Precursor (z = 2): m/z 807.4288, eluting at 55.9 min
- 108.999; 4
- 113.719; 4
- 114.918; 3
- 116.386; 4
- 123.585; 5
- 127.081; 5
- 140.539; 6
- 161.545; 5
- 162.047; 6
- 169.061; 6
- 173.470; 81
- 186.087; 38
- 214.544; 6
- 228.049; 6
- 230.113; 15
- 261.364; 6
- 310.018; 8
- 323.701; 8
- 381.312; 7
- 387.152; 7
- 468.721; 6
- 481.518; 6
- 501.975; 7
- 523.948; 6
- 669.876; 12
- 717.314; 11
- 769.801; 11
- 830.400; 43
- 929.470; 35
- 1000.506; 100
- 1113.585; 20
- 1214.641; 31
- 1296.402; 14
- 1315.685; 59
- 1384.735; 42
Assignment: GQITTIAVLDRESPN 99%
Precursor mass error: +0.6 ppm
Intensity explained: 63%
Cleavages seen: 9 of 14
Observed mass: 1612.843 Da
Order not fixed by the main ion series: G1-Q2, D10-S13, P14-N15
Fragment ions: y2 (230.113), y6 (717.314), y7 (830.400), y8 (929.470), y9 (1000.506), y10 (1113.585), y11 (1214.641), y12 (1315.685), b2 (186.087), b13 (1384.735), b2-17 (169.061)

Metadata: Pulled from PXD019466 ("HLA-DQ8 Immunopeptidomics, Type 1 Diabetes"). Sample from Homo sapiens. Experimental condition: material: B lymphoblastoid cells (EBV-transformed), HLA-DQ8 immunopurified peptides; extract: anti-HLA-DQ immunoaffinity, acid elution. These are peptides measured without any protease digest. Note that the instrument was Orbitrap Fusion.